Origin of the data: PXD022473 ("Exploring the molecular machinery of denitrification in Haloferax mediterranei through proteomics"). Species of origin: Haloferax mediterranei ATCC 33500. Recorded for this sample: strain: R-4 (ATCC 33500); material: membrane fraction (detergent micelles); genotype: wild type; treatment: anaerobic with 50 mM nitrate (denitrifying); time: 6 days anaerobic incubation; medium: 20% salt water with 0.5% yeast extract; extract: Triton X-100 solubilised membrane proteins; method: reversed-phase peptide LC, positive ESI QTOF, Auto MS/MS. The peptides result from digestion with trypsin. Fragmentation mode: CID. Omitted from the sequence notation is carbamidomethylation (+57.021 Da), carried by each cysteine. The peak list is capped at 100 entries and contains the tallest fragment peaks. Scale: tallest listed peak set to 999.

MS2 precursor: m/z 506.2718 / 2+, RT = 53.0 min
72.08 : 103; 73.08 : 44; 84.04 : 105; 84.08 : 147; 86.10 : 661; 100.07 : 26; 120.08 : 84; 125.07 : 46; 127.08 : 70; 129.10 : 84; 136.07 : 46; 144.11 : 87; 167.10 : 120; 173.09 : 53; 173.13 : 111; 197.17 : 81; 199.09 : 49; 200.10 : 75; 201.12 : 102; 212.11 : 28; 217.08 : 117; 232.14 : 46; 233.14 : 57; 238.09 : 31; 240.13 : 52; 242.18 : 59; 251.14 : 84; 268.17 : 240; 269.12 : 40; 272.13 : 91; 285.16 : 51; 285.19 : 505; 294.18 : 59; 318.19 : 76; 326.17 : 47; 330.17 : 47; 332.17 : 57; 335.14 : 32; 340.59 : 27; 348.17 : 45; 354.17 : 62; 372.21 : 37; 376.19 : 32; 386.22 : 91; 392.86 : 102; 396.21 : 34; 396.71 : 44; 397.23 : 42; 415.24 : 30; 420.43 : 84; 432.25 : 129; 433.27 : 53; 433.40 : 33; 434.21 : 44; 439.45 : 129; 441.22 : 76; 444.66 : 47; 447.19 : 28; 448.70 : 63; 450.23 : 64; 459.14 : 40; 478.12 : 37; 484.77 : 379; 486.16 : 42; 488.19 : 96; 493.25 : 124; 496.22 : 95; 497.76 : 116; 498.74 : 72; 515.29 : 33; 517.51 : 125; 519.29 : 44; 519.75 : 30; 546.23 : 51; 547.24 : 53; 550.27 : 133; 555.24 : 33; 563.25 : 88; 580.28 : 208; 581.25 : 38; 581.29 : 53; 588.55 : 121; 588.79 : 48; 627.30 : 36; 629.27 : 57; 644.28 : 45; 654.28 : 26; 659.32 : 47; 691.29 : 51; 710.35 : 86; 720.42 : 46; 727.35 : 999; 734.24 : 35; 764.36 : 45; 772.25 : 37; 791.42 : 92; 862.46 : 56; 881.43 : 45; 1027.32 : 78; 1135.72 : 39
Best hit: LK[Carbamyl]FSNFGR (highly likely) or [Carbamyl]-LKFSNFGR (less likely)
PTMs: carbamylation on K2; Calculated monoisotopic mass: 1010.5298 Da; Mass error: -0.7 ppm; Intensity explained: 39%; Bond coverage: 4 of 7; Protein match: Copper-containing nitrite reductase (sufI, I3R1X4); Precursor neutral mass: 1010.529 Da
Peak assignments for the first candidate:
m/z 232.14: y2+
m/z 493.25: y4+
m/z 580.28: y5+
m/z 727.35: y6+
m/z 285.19: b2+
m/z 432.25: b3+
m/z 519.29: b4+
m/z 563.25: y5-NH3+
m/z 881.43: y7-NH3+
m/z 441.22: y7-NH3++
m/z 268.17: b2-NH3+
m/z 415.24: b3-NH3+
m/z 251.14: b4-H2O++
m/z 497.76: prec-NH3++
m/z 86.10: imm(L/I)
m/z 120.08: imm(F)